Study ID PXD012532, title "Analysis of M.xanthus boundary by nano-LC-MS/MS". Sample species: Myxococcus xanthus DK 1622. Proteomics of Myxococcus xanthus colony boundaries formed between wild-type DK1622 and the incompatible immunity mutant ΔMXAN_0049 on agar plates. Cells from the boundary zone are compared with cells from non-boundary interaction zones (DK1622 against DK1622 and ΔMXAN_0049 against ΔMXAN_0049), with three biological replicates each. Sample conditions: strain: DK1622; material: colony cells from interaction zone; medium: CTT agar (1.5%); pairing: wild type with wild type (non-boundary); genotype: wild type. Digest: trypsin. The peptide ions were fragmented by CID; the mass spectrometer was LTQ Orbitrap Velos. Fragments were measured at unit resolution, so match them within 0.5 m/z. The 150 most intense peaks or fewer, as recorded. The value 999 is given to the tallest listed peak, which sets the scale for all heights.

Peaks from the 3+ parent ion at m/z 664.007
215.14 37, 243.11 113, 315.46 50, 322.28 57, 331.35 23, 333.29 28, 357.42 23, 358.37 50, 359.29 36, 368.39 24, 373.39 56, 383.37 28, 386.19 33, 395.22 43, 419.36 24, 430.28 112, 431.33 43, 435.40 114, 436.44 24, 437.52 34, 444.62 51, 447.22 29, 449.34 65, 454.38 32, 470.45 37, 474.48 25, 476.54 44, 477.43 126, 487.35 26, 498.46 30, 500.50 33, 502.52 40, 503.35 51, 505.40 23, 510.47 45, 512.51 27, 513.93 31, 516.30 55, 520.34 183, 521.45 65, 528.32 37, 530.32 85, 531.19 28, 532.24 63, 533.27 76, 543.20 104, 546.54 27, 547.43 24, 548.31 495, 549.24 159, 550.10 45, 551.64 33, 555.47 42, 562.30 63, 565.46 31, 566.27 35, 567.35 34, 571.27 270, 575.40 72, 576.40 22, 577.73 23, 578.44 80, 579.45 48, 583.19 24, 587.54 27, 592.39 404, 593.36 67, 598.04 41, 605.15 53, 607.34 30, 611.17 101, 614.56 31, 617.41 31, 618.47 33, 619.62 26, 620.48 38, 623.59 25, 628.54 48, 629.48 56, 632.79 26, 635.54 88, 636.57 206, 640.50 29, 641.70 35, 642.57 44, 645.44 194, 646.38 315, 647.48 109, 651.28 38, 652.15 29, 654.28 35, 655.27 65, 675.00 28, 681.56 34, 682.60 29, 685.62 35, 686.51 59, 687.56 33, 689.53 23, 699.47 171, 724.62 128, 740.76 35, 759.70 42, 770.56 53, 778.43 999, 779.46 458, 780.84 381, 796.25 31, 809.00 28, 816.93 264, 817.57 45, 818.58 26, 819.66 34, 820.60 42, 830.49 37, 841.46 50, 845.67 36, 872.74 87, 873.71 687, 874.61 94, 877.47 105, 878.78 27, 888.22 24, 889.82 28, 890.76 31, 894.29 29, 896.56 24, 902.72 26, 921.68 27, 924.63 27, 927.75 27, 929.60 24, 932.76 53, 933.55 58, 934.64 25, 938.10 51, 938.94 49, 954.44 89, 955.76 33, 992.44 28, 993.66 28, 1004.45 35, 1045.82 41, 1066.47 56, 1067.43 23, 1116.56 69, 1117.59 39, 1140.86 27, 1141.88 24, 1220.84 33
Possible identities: {"NAATGTYEDLLAAGVIDPAK": 0.90}
Modified residues: none
Molecular formula: C87H140N22O31
Matched intensity: 16%
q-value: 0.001
Source protein: Chaperonin GroEL 2 (groEL2, Q1D2S1)
Organism: Myxococcus xanthus
Order taken from the database: N1-T4, G5-T6, Y7-L10, G14-V15, D17-K20
Explained peaks:
y4 430.28
y5 543.20
y7 699.47
y9 841.46
y10 954.44
y16 2+ 816.93
b6 516.30
b12 2+ 611.17
b13 2+ 646.38
b15 2+ 724.62
b16 2+ 780.84
y4 M+1 431.33